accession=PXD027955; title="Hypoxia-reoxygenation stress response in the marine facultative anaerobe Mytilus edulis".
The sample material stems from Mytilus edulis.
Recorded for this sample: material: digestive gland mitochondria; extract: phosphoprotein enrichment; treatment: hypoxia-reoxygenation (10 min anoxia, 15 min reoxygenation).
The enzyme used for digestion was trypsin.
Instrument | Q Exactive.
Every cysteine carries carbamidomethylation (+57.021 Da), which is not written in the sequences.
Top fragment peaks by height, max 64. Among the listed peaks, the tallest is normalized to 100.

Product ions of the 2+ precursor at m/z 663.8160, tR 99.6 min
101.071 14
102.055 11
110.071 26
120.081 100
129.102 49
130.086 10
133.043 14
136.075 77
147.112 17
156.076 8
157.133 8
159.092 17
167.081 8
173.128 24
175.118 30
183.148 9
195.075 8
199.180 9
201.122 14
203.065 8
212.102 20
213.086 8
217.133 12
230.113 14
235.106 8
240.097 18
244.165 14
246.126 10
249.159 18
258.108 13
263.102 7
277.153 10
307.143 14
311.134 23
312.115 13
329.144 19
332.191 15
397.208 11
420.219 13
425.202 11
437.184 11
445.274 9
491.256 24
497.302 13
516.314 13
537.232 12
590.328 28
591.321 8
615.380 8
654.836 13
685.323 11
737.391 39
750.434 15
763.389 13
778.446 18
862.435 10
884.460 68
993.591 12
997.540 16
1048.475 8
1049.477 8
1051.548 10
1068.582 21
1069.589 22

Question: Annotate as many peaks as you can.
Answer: 147.112 = y1 +K, 307.143 = y2 +C, 537.232 = y4 +TE, 203.065 = b2 +SD, 129.102 = y1-H2O, 130.086 = y1-NH3, 102.055 = immonium E, 120.081 = immonium F, 133.043 = immonium C(cam)

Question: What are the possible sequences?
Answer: SDFDVLITECK
Assignment confidence: 99%
Probable second peptide in the scan: QEAIFFVAGTSR (2+, m/z 663.35): 175.118 = y1, 258.108 = b2, 329.144 = b3, 420.219 = y4, 491.256 = y5, 590.328 = y6, 737.391 = y7, 884.460 = y8, 997.540 = y9, 1068.582 = y10